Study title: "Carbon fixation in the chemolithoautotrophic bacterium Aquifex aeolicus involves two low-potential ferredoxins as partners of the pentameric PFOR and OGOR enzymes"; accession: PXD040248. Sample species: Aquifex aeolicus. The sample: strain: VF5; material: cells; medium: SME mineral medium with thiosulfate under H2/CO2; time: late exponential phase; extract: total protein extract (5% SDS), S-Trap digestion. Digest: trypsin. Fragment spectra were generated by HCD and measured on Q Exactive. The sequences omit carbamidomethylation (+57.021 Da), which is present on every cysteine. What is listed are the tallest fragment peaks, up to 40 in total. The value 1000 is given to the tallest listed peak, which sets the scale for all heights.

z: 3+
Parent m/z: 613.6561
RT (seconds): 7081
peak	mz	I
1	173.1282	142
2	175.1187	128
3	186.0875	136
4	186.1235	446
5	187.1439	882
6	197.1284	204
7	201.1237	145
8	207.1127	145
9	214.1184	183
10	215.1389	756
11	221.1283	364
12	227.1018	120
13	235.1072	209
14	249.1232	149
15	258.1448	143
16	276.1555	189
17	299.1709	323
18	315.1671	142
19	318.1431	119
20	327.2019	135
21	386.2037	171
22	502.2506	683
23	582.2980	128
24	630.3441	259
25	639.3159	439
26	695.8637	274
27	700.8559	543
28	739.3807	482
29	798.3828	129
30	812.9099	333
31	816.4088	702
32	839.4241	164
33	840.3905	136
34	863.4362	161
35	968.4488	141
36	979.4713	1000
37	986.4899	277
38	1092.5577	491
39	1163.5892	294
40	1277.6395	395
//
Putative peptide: ITFSINALYGEKPEEK
ID confidence: secure, 99%
Molecular formula: C84H131N19O27
Monoisotopic mass: 1837.9462 Da
Precursor mass error: +0.2 ppm
Share of listed intensity explained: 80%
Bond coverage: 12 of 15
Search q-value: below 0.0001
Order taken from the database: G10-E11, P13-E14, E15-K16
Annotated peaks:
276.1555  y2
502.2506  y4
630.3441  y5
816.4088  y7
979.4713  y8
1092.5577  y9
1163.5892  y10
582.2980  y10^2
1277.6395  y11
639.3159  y11^2
695.8637  y12^2
739.3807  y13^2
812.9099  y14^2
863.4362  y15^2
215.1389  b2
258.1448  y2-H2O
197.1284  b2-H2O
187.1439  a2
173.1282  internal SI-CO
186.0875  internal NA
201.1237  internal SI
207.1127  internal FS-CO
221.1283  internal TF-CO
227.1018  internal PE
235.1072  internal FS
249.1232  internal TF
299.1709  internal INA
315.1671  internal SIN
386.2037  internal SINA